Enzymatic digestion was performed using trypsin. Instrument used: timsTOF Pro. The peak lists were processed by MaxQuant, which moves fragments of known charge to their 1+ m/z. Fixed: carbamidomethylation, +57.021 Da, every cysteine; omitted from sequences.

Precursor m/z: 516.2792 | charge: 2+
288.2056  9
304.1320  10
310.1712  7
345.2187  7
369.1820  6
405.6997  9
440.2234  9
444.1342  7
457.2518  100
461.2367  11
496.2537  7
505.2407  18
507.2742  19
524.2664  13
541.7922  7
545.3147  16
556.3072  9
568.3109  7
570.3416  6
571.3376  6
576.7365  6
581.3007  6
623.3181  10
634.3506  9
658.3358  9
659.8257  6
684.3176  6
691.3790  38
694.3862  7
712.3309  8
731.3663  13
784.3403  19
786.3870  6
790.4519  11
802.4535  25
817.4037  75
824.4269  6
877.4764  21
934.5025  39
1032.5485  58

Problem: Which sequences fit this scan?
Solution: PGSVGPQVYK
Assignment confidence: 99%

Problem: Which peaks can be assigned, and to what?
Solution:
310.1712	y2
507.2742	precursor-H2O++
623.3181	b7
634.3506	y5
691.3790	y6
790.4519	y7
877.4764	y8
934.5025	y9

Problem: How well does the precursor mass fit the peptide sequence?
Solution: The error is -0.9 ppm, given a calculated m/z of 516.2796.

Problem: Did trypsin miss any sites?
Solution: Zero.

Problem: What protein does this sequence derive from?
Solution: Delta-sarcoglycan (SGCD, Q92629), residues 14 to 23.

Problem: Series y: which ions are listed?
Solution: y2, y5, y6, y7, y8 and y9.